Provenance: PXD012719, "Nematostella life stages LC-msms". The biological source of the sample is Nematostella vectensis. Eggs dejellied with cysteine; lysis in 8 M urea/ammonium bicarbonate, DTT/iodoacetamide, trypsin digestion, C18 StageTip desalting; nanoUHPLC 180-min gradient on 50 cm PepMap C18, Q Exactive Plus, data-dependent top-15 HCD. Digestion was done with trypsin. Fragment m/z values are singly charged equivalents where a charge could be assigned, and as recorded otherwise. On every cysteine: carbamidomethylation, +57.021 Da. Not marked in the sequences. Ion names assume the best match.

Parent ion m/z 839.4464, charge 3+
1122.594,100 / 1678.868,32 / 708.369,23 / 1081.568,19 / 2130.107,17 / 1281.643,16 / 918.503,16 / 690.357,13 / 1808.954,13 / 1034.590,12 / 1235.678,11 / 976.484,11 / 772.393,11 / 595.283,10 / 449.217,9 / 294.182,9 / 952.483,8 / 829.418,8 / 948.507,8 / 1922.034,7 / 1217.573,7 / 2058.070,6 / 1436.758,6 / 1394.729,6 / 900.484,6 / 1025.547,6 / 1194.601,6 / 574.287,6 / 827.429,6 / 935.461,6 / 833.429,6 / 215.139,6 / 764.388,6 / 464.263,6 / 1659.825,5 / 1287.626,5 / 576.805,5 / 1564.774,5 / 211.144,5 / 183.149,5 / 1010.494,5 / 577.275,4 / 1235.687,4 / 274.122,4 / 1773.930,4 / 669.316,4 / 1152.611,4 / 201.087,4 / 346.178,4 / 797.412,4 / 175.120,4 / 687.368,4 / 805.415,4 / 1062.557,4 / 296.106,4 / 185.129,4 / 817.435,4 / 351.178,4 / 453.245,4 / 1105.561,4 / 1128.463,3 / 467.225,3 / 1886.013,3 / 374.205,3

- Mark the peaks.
    294.18 y2
  1025.55 y8
  1122.59 y9
  1235.68 y10
  1808.95 y15
  1922.03 y16
  467.23 b4
  595.28 b5
  708.37 b6
  805.42 b7
  918.50 b8
  1081.57 b9
  1152.61 b10
  576.81 b10^2+
  1281.64 b11
  1394.73 b12
  1105.56 y9-NH3
  449.22 b4-H2O
  577.28 b5-H2O
  690.36 b6-H2O
  346.18 b6-NH3^2+
  900.48 b8-H2O
  215.14 a2
  183.15 LP-CO internal
  201.09 AE internal
  211.14 LP internal
  374.21 PLY internal
  574.29 PLYAE internal
  687.37 PLYAEL internal

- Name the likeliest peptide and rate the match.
  - ELSHQLPLYAELPNDKNFLFK	confident, 99%

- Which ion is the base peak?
  m/z 1122.594 is due to y9, that is, the last 9 residues (PNDKNFLFK), charge 1+.